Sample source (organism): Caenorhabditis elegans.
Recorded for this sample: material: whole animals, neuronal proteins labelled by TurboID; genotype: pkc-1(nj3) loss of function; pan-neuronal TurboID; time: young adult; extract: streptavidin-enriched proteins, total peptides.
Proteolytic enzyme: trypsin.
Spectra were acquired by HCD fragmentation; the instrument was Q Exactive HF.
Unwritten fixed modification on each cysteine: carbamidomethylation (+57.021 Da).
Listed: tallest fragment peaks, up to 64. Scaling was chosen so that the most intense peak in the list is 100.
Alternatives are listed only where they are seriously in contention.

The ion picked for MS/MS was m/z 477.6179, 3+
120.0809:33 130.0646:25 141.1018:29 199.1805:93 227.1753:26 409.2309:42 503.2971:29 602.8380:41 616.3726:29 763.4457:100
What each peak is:
503.2971: y4
616.3726: y5
763.4457: y6
602.8380: y10^2+
227.1753: b2
199.1805: a2
120.0809: immonium F
Likeliest peptide: IITPDKFLTNLR
Probability: 90%
Other candidates: none in contention
PTMs: none
Monoisotopic mass: 1429.8293 Da
Precursor error: +1.8 ppm
Intensity explained: 79%
Cleavages seen: 4 of 11
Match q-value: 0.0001
From protein: Acetylcholine regulator unc-18 (unc-18, P34815)
Position in protein: 572-583
Organism: Caenorhabditis elegans
Precursor neutral mass: 1429.832 Da
Residues whose order the peaks leave open: T3-K6, T9-R12